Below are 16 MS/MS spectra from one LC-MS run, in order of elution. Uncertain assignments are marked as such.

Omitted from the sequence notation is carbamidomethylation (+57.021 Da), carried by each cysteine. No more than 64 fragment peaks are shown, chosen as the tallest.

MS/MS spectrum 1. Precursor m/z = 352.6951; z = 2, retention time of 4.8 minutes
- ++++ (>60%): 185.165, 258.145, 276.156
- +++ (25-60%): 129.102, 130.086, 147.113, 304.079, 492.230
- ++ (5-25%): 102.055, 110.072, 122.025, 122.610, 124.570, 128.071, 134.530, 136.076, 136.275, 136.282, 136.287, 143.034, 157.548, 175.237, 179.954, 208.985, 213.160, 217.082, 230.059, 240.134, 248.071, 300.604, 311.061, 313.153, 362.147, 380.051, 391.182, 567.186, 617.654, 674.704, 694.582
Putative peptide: unassigned

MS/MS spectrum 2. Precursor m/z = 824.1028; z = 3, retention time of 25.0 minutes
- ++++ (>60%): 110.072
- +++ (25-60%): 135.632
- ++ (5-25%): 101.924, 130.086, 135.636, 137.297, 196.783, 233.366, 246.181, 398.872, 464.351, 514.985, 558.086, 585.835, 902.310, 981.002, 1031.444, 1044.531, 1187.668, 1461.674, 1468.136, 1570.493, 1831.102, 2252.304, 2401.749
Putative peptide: none found

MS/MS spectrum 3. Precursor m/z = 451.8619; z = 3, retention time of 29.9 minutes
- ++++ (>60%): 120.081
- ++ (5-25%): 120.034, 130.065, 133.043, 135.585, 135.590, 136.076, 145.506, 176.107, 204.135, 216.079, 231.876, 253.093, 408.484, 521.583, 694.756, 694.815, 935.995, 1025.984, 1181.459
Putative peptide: unassigned

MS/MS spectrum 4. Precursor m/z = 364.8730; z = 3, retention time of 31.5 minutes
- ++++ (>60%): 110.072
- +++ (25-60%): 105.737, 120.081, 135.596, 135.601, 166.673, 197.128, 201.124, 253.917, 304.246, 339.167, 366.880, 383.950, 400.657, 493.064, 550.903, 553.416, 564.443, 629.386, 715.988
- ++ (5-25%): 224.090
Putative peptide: no confident match

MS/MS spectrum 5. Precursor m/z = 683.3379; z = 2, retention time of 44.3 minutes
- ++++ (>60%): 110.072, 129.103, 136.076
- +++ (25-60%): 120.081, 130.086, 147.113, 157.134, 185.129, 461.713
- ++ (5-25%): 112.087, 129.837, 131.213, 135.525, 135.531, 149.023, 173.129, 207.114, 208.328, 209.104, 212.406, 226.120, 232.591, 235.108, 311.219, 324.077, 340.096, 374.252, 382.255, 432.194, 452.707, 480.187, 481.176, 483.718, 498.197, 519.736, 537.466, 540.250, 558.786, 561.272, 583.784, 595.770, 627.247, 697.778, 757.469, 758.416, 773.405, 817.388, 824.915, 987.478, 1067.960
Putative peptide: no peptide assigned

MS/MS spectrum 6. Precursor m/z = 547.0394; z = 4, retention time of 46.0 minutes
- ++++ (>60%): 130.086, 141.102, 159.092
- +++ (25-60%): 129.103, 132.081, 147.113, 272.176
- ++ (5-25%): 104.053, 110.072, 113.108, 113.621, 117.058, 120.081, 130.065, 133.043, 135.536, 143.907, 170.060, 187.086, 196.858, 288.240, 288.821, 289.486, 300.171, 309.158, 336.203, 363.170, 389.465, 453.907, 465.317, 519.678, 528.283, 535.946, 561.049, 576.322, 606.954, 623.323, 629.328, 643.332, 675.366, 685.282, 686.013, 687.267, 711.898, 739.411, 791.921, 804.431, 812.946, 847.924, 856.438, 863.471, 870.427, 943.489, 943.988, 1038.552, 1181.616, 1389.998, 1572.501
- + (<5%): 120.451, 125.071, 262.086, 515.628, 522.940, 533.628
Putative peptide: LWCTFHRPELVRSNLEK (85%)
PTMs: only the fixed ones
Theoretical neutral mass: 2184.1262 Da
Intensity explained: 47%
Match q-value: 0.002
Order not shown by the fragments: L1-W2, H6-E16
What each peak is: [(110.07, "H immonium"), (120.08, "F immonium"), (129.10, "y1-H2O"), (130.09, "y1-NH3"), (133.04, "C(cam) immonium"), (147.11, "y1"), (159.09, "W immonium"), (272.18, "a2"), (300.17, "b2"), (629.33, "y15+++"), (739.41, "y12++"), (804.43, "y13-NH3++"), (812.95, "y13++"), (863.47, "y14++"), (943.49, "y15++"), (943.99, "y15++ iso1")]

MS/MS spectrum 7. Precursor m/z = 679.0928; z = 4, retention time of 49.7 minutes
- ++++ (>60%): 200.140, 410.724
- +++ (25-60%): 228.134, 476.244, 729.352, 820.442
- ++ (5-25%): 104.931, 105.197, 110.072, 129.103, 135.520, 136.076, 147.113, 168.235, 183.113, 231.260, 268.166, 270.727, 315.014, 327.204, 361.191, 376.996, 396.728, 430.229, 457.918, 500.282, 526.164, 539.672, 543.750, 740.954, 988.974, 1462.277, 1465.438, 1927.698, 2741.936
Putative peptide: unassigned

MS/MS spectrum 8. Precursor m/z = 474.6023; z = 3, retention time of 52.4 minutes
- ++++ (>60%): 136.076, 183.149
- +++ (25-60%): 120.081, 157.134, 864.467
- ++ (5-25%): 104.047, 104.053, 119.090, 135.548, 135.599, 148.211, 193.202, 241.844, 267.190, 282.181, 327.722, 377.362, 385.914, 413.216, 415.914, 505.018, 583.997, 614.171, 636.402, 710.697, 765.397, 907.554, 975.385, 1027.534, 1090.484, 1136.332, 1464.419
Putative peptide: none found

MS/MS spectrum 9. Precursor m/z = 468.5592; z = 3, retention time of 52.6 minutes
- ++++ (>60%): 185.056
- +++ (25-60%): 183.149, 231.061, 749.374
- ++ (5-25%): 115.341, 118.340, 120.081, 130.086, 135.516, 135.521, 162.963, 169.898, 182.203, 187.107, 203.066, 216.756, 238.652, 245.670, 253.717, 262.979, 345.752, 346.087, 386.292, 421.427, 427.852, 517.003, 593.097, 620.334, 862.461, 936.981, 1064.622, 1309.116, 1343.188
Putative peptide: DDDVPLEWRMK (99%)
PTMs: none
Theoretical neutral mass: 1402.6551 Da
Intensity explained: 25%
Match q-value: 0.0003
Order not shown by the fragments: V4-P5, W8-K11
What each peak is: [(130.09, "y1-NH3"), (203.07, "a2"), (231.06, "b2"), (346.09, "b3"), (620.33, "y4"), (749.37, "y5"), (862.46, "y6")]

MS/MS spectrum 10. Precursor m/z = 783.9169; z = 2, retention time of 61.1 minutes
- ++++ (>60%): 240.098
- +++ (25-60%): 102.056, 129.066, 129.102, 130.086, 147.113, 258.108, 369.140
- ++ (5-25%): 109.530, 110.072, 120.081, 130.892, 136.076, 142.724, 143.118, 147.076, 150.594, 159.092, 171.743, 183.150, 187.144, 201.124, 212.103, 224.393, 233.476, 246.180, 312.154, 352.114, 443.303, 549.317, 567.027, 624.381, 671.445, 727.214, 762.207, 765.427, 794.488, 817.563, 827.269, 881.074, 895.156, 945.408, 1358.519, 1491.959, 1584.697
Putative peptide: EQELSWGLHQIVK (90%)
PTMs: none
Theoretical neutral mass: 1565.8202 Da
Intensity explained: 53%
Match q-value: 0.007
Order not shown by the fragments: E1-Q2, E3-W6, G7-L8, H9-I11
What each peak is: [(102.06, "a1"), (110.07, "H immonium"), (129.10, "y1-H2O"), (130.09, "y1-NH3"), (147.11, "y1"), (159.09, "W immonium"), (201.12, "int. LS"), (240.10, "b2-H2O"), (246.18, "y2"), (258.11, "b2"), (369.14, "b3-H2O"), (624.38, "y5"), (794.49, "y7")]

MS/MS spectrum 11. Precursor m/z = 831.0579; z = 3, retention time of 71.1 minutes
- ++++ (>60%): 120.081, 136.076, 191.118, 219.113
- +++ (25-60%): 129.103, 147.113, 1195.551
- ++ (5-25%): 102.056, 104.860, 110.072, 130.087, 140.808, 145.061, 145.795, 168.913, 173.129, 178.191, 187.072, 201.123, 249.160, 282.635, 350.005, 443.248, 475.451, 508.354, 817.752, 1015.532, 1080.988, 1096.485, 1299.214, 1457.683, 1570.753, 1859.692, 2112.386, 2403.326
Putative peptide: AFISGGGESDIYVVMCRTGESGAK (90%)
PTMs: only the fixed ones
Theoretical neutral mass: 2490.1519 Da
Intensity explained: 70%
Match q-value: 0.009
Order not shown by the fragments: A1-F2, I3-D10, Y12-V13, M15-A23
What each peak is: [(102.06, "E immonium"), (120.08, "F immonium"), (129.10, "y1-H2O"), (130.09, "y1-NH3"), (136.08, "Y immonium"), (145.06, "int. SG"), (147.11, "y1"), (187.07, "int. GE"), (191.12, "a2"), (201.12, "y2-NH3"), (219.11, "b2"), (1096.49, "y10"), (1195.55, "y11"), (1457.68, "y13"), (1570.75, "y14")]

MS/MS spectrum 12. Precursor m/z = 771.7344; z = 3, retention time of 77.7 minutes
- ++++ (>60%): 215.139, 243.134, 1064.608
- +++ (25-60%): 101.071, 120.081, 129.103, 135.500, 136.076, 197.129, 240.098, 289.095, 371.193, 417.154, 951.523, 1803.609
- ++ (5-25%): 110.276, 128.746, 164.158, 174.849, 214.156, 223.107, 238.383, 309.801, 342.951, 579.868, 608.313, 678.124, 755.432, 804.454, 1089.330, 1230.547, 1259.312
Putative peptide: IEQLSYCQQVLFETVRTAK (90%)
PTMs: only the fixed ones
Theoretical neutral mass: 2312.1835 Da
Intensity explained: 55%
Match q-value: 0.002
Order not shown by the fragments: I1-E2, L4-V10, E13-K19
What each peak is: [(101.07, "Q immonium"), (120.08, "F immonium"), (129.10, "y1-H2O"), (136.08, "Y immonium"), (215.14, "a2"), (243.13, "b2"), (289.10, "int. CQ"), (371.19, "b3"), (417.15, "int. CQQ"), (804.45, "y7"), (951.52, "y8"), (1064.61, "y9")]

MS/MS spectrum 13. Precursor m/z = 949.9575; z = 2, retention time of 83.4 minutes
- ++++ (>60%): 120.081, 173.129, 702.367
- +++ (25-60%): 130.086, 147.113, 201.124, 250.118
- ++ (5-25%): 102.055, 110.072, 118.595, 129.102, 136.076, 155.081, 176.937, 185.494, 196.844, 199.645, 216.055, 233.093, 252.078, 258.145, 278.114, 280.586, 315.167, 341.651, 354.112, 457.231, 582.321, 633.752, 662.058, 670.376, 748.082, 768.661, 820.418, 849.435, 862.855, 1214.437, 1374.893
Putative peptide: SINYSELDQFPSELEK (85%)
PTMs: none
Theoretical neutral mass: 1897.8945 Da
Intensity explained: 66%
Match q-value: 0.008
Order not shown by the fragments: S1-I2, Y4-Q9, P11-E15
What each peak is: [(102.06, "E immonium"), (120.08, "F immonium"), (129.10, "y1-H2O"), (130.09, "y1-NH3"), (136.08, "Y immonium"), (147.11, "y1"), (173.13, "a2"), (201.12, "b2"), (250.12, "int. NY-CO"), (258.15, "y2-H2O"), (278.11, "int. NY"), (315.17, "b3"), (702.37, "y6"), (849.44, "y7")]

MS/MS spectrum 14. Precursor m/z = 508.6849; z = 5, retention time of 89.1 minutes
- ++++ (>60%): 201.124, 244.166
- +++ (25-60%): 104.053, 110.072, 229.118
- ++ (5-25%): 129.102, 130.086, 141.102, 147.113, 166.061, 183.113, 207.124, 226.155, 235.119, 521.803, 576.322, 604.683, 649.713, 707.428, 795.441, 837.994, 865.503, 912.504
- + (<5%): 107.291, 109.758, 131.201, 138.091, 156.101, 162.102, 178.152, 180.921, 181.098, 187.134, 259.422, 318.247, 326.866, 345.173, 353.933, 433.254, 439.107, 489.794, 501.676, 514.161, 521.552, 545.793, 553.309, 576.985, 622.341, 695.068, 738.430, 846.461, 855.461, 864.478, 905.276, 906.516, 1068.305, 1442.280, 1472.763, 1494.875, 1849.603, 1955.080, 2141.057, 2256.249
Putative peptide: DLMPHDLARAALSGLLHRTNIPK (90%)
PTMs: none
Theoretical neutral mass: 2538.3853 Da
Intensity explained: 64%
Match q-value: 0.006
Order not shown by the fragments: D1-L2, M3-P4, H5-L15, H17-I21
What each peak is: [(104.05, "M immonium"), (110.07, "H immonium"), (129.10, "y1-H2O"), (130.09, "y1-NH3"), (147.11, "y1"), (201.12, "a2"), (207.12, "int. PH-CO"), (226.16, "y2-H2O"), (229.12, "b2"), (235.12, "int. PH"), (244.17, "y2"), (326.87, "y8+++"), (433.25, "y7++"), (489.79, "y8++"), (695.07, "y19+++"), (865.50, "y7")]

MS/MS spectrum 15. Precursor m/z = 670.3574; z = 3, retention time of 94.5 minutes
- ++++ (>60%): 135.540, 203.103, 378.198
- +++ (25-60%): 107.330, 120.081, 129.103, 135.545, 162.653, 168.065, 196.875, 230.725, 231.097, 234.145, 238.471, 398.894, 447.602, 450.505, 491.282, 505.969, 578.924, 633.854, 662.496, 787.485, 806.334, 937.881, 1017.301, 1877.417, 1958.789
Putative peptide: TEDLFENRLSSLIIGSSK (60%)
What each peak is: [(120.08, "F immonium"), (129.10, "y1-H2O"), (203.10, "a2"), (231.10, "b2"), (234.15, "y2"), (378.20, "y4"), (491.28, "y5")]

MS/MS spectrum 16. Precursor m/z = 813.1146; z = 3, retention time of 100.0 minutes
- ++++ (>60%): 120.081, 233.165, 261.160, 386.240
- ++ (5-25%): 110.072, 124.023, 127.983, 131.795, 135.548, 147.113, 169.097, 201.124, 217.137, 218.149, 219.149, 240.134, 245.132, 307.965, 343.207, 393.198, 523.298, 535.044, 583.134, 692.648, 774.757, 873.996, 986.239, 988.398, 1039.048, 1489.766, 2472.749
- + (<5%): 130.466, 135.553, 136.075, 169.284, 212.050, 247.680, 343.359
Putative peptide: none found

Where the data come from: Sample origin: Mus musculus. The study measures protein turnover and expression of intestinal epithelial cell proteins in mice by in vivo stable isotope labelling over time. Five intestinal segments are compared, and germ-free mice are compared with conventionally raised mice. Epithelial cells were lysed in boiling SDS buffer, digested with LysC by FASP and fractionated by SAX into pH fractions. Mucus samples were prepared by FASP with guanidinium chloride. Analysis was by nanoLC-MS/MS on a Q Exactive. Sample details: fraction: SAX fraction pH 3. The spectra were recorded with HCD fragmentation.